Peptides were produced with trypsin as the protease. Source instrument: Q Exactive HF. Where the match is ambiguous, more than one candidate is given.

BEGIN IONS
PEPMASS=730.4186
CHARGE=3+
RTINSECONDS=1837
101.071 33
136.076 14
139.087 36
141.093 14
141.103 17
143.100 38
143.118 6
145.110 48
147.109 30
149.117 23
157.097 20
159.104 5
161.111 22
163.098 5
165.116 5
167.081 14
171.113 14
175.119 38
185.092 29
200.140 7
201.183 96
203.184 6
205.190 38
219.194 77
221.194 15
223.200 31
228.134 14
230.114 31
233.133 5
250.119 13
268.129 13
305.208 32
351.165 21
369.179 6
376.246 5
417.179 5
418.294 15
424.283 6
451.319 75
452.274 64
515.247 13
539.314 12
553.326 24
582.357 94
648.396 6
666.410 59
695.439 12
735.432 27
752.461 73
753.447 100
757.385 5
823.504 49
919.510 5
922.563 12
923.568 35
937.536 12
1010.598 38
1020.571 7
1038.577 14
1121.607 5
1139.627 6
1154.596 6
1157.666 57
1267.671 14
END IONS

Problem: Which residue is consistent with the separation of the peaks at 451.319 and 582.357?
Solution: Gap 131.038: methionine (M), residue mass 131.040.

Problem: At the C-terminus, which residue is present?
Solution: That is lysine (K).

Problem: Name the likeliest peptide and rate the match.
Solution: [+304.2054]-FTISPSTTQVAGIMK[+304.2054]
P(correct): 99%
Also possible: none

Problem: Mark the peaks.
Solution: b(4) at 753.45 | y(2) at 582.36 | y(1) at 451.32 | y(4) at 752.46 | b(1) at 452.27 | b(3) at 666.41 | y(5) at 823.50 | imm Q at 101.07 | b(4)-H2O at 735.43 | b(2) at 553.33 | b(7) at 1038.58 | b(9) at 1267.67 | VAG internal at 228.13 | PSTTQ internal at 515.25 | y(6) at 922.56 | y(3) at 695.44 | b(6) at 937.54 | b(7)-H2O at 1020.57 | a(1) at 424.28 | b(8) at 1139.63 | b(3)-H2O at 648.40 | b(6)-H2O at 919.51 | b(8)-H2O at 1121.61

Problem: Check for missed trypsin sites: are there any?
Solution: Missed sites: 0.

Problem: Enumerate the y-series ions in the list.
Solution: y1, y2, y3, y4, y5 and y6.

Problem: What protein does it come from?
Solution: F-actin-capping protein subunit alpha (A0A3Q1FLM5), residues 194 to 208; number of other genes with the same peptide: 1.